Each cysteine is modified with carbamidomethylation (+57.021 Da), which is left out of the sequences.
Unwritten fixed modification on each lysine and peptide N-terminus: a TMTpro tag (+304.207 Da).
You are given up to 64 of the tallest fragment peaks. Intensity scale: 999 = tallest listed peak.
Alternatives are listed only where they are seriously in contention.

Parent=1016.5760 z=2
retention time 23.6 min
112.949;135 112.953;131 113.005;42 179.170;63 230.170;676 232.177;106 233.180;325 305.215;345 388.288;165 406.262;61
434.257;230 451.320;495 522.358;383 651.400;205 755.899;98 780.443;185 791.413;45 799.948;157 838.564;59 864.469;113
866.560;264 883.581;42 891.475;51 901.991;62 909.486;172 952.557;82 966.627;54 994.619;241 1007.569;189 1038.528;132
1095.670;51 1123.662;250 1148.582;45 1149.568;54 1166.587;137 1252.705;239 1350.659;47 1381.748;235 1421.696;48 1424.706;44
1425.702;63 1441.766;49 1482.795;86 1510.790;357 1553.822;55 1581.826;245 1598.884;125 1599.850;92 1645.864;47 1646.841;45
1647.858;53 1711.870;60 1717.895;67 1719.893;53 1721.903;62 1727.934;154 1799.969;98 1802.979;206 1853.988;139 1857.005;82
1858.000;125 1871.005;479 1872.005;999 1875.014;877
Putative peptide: EKQEEEEAK
Assignment confidence: firm
Modifications: only the fixed ones; Molecular formula: C69[13C]21H149N15[15N]6O30; Calculated mass: 2031.1306 Da; Intensity explained: 47%; Protein match: E3 ubiquitin-protein ligase HUWE1 (HUWE1, Q7Z6Z7)
What each peak is:
451.32	y1
522.36	y2
1510.79	b7
305.22	whole tag
866.56	b2
1123.66	b4
1581.83	b8
994.62	b3
1252.71	b5
1381.75	b6
434.26	b1
651.40	y3
1007.57	prec-H2O^2+
780.44	y4
909.49	y5
799.95	y8^2+
1166.59	y7
1038.53	y6
1598.88	y8
755.90	b7^2+
1482.80	a7
406.26	a1
838.56	a2
1553.82	a8
966.63	a3
1149.57	y7-NH3
1095.67	a4
891.48	y5-H2O
1148.58	y7-H2O
791.41	b8^2+

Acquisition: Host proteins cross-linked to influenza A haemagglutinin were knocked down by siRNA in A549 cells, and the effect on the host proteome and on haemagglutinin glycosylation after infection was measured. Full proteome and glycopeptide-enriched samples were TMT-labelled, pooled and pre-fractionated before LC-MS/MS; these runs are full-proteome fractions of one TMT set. Experimental condition: organism: Homo sapiens; influenza A virus; strain: A549; material: cells; fraction: F14. Digestion of the proteins employed trypsin. Fragment ions were generated by HCD.